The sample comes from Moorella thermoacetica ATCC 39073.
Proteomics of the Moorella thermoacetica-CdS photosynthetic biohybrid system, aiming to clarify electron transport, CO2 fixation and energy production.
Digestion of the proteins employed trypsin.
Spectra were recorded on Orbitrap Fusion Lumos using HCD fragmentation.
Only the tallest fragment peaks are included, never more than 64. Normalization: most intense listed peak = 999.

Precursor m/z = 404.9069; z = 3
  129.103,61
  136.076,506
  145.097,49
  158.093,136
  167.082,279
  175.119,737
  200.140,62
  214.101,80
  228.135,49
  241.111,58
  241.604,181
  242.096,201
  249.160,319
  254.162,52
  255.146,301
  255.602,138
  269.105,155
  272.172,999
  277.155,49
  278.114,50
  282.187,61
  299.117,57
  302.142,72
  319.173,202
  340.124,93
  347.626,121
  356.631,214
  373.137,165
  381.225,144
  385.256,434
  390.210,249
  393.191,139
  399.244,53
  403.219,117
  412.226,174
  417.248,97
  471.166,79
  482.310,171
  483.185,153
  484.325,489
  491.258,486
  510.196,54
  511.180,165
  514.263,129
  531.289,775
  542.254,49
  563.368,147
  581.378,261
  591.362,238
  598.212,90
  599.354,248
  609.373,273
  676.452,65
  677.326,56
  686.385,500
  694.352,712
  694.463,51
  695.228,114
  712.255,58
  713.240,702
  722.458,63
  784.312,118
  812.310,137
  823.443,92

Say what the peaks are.
175.119 = y1 +R | 319.173 = y3 +SG | 390.210 = y4 +A | 491.258 = y5 +T | 609.373 = b5 | 722.458 = b6 +I | 158.093 = y1-NH3 | 381.225 = b3-H2O | 591.362 = b5-H2O | 581.378 = a5 | 694.463 = a6

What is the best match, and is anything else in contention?
EIRPIITASGR
Chance of being right: 99%
Another precursor seems to contribute: QMMHSDVLPR/3 at m/z 405.20, with 272.172 = y2 | 385.256 = y3 | 484.325 = y4 | 599.354 = y5 | 686.385 = y6 | 823.443 = y7